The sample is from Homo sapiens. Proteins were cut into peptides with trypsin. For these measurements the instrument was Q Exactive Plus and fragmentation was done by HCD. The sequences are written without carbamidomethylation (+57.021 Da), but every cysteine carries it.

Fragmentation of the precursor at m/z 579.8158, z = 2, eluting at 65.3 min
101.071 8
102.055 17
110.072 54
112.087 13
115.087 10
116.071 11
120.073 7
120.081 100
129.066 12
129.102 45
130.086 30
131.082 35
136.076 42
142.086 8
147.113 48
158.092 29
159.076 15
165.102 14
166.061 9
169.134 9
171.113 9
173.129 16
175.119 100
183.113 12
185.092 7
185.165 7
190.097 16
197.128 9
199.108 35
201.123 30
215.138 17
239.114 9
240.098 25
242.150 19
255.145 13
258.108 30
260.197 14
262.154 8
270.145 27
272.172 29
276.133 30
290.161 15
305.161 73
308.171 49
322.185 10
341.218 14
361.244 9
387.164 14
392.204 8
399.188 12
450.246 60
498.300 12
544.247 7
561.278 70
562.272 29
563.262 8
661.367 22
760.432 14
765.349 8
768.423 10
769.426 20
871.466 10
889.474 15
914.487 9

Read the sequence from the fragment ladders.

The 2+ precursor ion, m/z 579.8158, has neutral mass 1157.617 Da.

y series, reading in from the C-terminus, initial value water plus a proton (19.018):
y1 147.113: +128.095 = K
y2 260.197: +113.084 = L/I
y3 361.244: +101.047 = T
y4 498.300: +137.056 = H
y5 661.367: +163.067 = Y
y6 760.432: +99.065 = V
y7 889.474: +129.042 = E
Going from the last y ion to the whole peptide (MH+): 269.15 = a stretch that the mass alone does not identify

Take a proton (1.007) as the start and read the b series from the N-terminus:
b1 142.086: +141.079 = L/I with the terminal +27.99
b2 199.108: +57.022 = G
b3 270.145: +71.037 = A
b4 399.188: +129.043 = E

Matched to (+27.99)-LGAEVYHTLK, 1157.608 Da calc. Note that the steps do not separate L from I.

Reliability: 85%
Peak labels:
m/z 102.055: imm(E)
m/z 110.072: imm(H)
m/z 129.102: y1-H2O
m/z 130.086: y1-NH3
m/z 136.076: imm(Y)
m/z 142.086: b1
m/z 147.113: y1
m/z 171.113: a2
m/z 199.108: b2
m/z 240.098: int. GAE-H2O
m/z 242.150: a3
m/z 258.108: int. GAE
m/z 260.197: y2
m/z 270.145: b3
m/z 322.185: y5-H2O^2+
m/z 361.244: y3
m/z 399.188: b4
m/z 498.300: y4
m/z 661.367: y5
m/z 760.432: y6
m/z 871.466: y7-H2O
m/z 889.474: y7